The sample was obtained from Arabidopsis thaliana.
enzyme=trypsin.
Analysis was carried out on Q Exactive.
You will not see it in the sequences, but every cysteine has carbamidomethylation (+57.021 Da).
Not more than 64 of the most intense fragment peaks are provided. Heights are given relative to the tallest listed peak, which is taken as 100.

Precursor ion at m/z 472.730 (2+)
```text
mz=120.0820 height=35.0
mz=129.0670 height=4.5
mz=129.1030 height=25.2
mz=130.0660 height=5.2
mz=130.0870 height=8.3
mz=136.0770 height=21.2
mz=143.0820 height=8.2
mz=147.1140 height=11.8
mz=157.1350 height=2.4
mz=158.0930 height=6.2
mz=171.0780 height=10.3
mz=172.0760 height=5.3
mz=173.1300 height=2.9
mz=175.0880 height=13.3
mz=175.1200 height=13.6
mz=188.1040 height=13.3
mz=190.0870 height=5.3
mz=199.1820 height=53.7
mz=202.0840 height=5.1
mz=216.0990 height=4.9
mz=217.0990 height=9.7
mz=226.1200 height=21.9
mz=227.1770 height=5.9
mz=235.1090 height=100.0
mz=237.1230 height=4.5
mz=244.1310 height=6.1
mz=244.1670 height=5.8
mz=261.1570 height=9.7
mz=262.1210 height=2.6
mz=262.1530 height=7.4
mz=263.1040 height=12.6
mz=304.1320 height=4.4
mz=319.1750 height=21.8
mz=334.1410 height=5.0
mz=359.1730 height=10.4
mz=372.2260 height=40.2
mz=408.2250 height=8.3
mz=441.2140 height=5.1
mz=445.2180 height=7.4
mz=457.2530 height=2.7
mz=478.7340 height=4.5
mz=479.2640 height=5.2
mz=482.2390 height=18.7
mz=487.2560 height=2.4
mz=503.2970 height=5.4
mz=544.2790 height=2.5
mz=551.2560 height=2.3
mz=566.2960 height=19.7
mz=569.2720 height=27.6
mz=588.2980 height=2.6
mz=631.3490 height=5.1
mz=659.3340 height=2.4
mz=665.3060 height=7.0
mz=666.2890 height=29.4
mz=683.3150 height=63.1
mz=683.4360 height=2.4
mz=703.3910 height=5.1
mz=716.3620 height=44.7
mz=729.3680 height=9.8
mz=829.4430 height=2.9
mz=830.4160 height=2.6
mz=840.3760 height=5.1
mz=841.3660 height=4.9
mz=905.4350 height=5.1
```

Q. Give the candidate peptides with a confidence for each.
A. NTYSAFNK
ID confidence: 0.99
Competing matches: n/a

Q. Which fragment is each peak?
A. Imm-F 120.08 | y1-H2O 129.10 | y1-NH3 130.09 | Imm-Y 136.08 | y1 147.11 | a2 188.10 | b2 216.10 | y2-NH3 244.13 | y2 261.16 | y3 408.23 | y4 479.26 | y5 566.30 | b6-H2O 666.29 | y6 729.37 | y7 830.42

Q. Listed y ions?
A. y1, y2, y3, y4, y5, y6 and y7.

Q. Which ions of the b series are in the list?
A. b2.